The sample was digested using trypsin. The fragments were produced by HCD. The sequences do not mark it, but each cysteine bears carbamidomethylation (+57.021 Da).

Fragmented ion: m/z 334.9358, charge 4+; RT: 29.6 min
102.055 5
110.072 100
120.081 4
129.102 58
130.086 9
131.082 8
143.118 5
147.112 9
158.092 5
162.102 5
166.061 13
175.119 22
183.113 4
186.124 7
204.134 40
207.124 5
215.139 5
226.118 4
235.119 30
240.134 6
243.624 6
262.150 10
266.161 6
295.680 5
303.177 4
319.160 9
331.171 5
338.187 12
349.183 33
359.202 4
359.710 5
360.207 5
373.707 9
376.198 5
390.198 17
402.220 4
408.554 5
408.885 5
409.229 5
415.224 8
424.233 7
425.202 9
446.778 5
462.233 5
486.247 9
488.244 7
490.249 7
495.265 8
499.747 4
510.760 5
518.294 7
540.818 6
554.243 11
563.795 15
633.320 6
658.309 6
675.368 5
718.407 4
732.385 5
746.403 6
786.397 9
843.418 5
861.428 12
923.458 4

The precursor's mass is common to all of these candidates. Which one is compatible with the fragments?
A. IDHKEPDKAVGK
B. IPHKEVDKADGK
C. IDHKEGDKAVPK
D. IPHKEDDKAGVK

B, IPHKEVDKADGK.

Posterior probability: 99%
Matched peaks:
ion	m/z
imm(H)	110.072
y1-H2O	129.102
y2	204.134
y4	390.198
y10^2	563.795
y8	861.428
y1	147.112
y1-NH3	130.086
y3	319.160
y9^2	495.265
y5	518.294
y2-H2O	186.124
y6	633.320
imm(E)	102.055
y8-H2O	843.418
y11^3+i	408.885
y7	732.385
y11^3	408.554
y10^3	376.198
b5^2	303.177